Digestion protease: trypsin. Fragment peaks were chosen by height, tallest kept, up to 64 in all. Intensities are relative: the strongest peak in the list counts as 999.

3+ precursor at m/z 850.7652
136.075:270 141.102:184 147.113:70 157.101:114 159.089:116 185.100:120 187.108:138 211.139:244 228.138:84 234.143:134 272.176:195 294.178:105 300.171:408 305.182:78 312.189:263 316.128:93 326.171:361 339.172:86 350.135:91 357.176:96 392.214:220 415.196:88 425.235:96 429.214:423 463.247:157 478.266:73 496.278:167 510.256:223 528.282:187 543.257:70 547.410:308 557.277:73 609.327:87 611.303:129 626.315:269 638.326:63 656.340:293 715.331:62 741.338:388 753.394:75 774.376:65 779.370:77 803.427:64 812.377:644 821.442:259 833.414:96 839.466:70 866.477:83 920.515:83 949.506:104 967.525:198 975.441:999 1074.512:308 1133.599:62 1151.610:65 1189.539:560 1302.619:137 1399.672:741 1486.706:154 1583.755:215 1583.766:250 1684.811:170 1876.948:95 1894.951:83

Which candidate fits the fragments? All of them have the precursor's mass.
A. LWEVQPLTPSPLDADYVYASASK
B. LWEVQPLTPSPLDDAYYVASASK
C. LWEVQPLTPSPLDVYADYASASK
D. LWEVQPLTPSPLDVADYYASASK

Answer: C
Count of matched b and y ions: 22 for A, 21 for B, 25 for C and 23 for D.

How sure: 0.99
Ion assignments: [(147.113, "y1"), (234.143, "y2"), (305.182, "y3"), (392.214, "y4"), (463.247, "y5"), (626.315, "y6"), (741.338, "y7"), (812.377, "y8"), (975.441, "y9"), (1074.512, "y10"), (1189.539, "y11"), (1302.619, "y12"), (1399.672, "y13"), (1486.706, "y14"), (1583.755, "y15"), (1684.811, "y16"), (1894.951, "y18"), (300.171, "b2"), (429.214, "b3"), (528.282, "b4"), (656.340, "b5"), (753.394, "b6"), (866.477, "b7"), (967.525, "b8"), (1151.610, "b10"), (1876.948, "y18-H2O"), (638.326, "b5-H2O"), (949.506, "b8-H2O"), (1133.599, "b10-H2O"), (272.176, "a2"), (312.189, "PLT internal"), (316.128, "WE internal"), (326.171, "PLD internal"), (350.135, "YAD internal"), (357.176, "EVQ internal"), (415.196, "WEV internal"), (496.278, "PLTPS internal"), (510.256, "PSPLD internal"), (543.257, "WEVQ internal"), (609.327, "PSPLDV internal"), (136.075, "Imm-Y"), (159.089, "Imm-W")]